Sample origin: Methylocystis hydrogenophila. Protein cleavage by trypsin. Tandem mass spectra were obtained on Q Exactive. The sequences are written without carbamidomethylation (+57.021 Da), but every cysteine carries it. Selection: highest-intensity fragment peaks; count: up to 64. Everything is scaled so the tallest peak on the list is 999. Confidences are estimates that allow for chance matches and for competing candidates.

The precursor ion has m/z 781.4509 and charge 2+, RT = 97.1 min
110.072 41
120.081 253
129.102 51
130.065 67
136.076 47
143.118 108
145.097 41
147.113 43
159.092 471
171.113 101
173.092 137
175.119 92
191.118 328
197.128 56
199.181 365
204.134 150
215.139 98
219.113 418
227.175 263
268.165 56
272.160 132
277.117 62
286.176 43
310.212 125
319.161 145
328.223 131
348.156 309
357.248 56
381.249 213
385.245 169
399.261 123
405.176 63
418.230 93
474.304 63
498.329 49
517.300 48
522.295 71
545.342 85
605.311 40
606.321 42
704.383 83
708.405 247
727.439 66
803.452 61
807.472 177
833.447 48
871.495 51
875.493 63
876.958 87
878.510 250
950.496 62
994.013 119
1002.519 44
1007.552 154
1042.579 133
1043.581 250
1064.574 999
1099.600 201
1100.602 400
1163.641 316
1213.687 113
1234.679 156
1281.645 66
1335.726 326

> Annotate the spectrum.
136.076 immonium Y; 143.118 internal AV-CO; 145.097 internal TA-CO; 171.113 internal AV; 173.092 internal TA; 175.119 y1; 197.128 internal IT-H2O; 199.181 a2; 215.139 internal IT; 227.175 b2; 268.165 internal ITA-H2O; 272.160 internal TAV; 286.176 internal ITA; 310.212 b3-H2O; 328.223 b3; 381.249 b4-H2O; 385.245 internal ITAV; 399.261 b4; 474.304 y4; 498.329 b5; 545.342 y5; 708.405 y6; 807.472 y7; 878.510 y8; 1007.552 y9; 1064.574 y10; 1163.641 y11; 1234.679 y12; 1335.726 y13

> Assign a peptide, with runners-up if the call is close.
IITAVGEAVYASIVR (prob. 0.99)
Probable second peptide in the scan: AFEIGAPAVVEEVTK, charge 2, m/z 780.42; its peaks: 147.113 y1; 219.113 b2; 348.156 b3; 605.311 y5; 704.383 y6; 803.452 y7; 1042.579 y10; 1099.600 y11